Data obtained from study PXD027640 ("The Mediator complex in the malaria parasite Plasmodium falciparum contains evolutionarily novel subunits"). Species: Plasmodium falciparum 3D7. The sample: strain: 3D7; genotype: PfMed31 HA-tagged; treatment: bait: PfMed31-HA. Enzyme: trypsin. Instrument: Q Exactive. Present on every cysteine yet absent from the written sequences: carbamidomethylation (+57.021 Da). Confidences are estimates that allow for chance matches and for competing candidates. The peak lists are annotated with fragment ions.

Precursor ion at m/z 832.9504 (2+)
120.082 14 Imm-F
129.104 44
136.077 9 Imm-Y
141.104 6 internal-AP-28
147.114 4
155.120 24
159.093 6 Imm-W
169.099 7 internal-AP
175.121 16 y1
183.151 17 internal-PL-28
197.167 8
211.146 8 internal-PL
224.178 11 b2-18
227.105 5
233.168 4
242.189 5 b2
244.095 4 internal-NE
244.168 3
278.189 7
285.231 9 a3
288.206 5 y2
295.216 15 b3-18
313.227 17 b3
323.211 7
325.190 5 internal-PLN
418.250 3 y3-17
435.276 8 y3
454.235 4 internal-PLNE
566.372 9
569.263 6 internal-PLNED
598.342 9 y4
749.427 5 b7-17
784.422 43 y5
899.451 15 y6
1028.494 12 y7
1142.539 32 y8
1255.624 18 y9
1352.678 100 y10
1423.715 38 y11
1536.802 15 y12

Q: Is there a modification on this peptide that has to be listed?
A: Nope.

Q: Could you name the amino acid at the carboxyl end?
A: Arginine, R.

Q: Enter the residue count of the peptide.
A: A total of 13 residues.

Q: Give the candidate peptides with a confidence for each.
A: KLAPLNEDWYFIR (good, 90%)

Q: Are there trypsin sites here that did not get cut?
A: It contains 1, located after K1.

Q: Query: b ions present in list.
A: b2 and b3.

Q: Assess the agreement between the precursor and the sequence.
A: By calculation the m/z is 832.9434, which means an error of +8.4 ppm.